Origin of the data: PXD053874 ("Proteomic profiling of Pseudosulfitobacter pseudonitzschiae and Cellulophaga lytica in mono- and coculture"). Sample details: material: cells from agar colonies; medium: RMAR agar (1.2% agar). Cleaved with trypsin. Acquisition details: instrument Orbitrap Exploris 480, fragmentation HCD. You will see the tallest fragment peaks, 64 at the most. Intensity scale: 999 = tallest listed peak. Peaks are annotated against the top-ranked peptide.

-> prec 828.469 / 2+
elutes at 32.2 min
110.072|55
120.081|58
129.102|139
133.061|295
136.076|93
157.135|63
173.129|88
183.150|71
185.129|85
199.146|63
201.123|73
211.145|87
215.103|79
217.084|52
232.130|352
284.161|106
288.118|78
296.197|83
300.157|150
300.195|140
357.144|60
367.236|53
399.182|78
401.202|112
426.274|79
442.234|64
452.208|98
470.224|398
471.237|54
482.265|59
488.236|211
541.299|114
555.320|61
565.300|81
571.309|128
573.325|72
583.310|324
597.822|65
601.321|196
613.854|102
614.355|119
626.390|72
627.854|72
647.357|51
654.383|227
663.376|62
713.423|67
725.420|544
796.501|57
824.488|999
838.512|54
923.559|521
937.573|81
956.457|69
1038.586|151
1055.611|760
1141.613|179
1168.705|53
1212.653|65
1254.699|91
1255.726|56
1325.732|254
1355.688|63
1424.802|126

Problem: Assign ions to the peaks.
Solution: y1 (133.061), a2 (157.135), internal SI-CO (173.129), internal IP-CO (183.150), b2 (185.129), internal VV (199.146), internal SI (201.123), internal IP (211.145), y2-NH3 (215.103), internal DT (217.084), y2 (232.130), internal ADT (288.118), b3 (300.157), b4 (401.202), internal PLSK (426.274), b5-H2O (470.224), b5 (488.236), internal PLSKD (541.299), b11^2+ (571.309), a6 (573.325), b6-H2O (583.310), b6 (601.321), b12^2+ (627.854), internal PLSKDI (654.383), b13^2+ (663.376), y10-NH3 (1038.586), y10 (1055.611), b11 (1141.613), y11 (1168.705), b12 (1254.699), y12 (1255.726), b13 (1325.732), b14 (1424.802)

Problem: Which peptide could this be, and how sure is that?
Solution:
* LADTSIPLSKDIAVVN - 99%

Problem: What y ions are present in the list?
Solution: y1, y2, y10, y11 and y12.

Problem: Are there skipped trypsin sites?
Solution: Count: 1. Location: after K10.